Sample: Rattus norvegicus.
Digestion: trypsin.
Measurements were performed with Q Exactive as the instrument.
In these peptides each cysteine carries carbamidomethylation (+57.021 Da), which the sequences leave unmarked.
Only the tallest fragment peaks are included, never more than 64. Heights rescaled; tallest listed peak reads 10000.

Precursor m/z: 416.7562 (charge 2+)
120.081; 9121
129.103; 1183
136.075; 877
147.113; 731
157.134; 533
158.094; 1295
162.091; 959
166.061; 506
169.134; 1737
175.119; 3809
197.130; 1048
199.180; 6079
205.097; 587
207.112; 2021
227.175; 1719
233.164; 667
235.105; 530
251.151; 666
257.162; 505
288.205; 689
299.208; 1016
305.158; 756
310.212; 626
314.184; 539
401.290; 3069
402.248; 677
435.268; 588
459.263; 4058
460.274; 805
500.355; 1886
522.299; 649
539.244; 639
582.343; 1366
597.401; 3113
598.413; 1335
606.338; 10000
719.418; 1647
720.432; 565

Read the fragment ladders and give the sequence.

The precursor is at m/z 416.7562, its charge is 2+, and its neutral mass is 831.498 Da.

y series, reading in from the C-terminus, initial value water plus a proton (19.018):
y1 175.119: +156.101 = R
y ion 402.248: +227.129 = possibly A + R, or L/I + N, or Q + V
y ion 459.263: +57.015 = G
y ion 606.338: +147.075 = F
y ion 719.418: +113.080 = L/I
The last y ion falls 113.09 short of MH+, which corresponds to L/I

Putting the steps together: LLFG[gap 227.129]R. This is not a full sequence. L is written for L/I.

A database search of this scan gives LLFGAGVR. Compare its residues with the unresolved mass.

Gap 227.129 -> AGV (227.127)
Calculated mass 831.497 Da; observed 831.498 Da.

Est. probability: 0.99
Explained peaks: imm F = 120.081, y_1-NH3 = 158.094, y_1 = 175.119, a_2 = 199.180, FG internal = 205.097, b_2 = 227.175, y_2-NH3 = 257.162, y_3-NH3 = 314.184, y_4 = 402.248, y_5 = 459.263, y_6 = 606.338, y_7 = 719.418